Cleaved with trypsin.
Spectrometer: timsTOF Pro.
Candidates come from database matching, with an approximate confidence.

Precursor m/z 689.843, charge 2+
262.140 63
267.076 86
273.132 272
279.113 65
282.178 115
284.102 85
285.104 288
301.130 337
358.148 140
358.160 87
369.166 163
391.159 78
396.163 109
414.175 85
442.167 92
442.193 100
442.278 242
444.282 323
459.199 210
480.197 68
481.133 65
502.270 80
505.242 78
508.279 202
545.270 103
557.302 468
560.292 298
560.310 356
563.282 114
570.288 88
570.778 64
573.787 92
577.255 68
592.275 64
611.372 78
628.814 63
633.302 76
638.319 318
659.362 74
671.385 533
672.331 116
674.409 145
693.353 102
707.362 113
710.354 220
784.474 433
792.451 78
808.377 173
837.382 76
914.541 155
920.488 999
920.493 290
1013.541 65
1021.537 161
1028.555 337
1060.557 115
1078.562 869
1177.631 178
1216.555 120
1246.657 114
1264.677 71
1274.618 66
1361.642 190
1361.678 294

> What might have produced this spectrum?
- NWGTPLAMFVDK [near certain]

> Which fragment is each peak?
  262.140 y2
  508.279 y4
  710.354 y6
  920.493 y8
  1021.537 y9
  1078.562 y10
  301.130 b2
  358.148 b3
  459.199 b4
  502.270 y9-H2O++
  1060.557 y10-H2O
  284.102 b2-NH3
  273.132 a2
  560.292 int PLAMF
  659.362 int PLAMFV

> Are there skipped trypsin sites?
The peptide contains none.

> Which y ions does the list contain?
y2, y4, y6, y8, y9 and y10.

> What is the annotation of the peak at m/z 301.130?
The ion at m/z 301.130 is b2, corresponding to the first 2 residues (NW), charge 1+.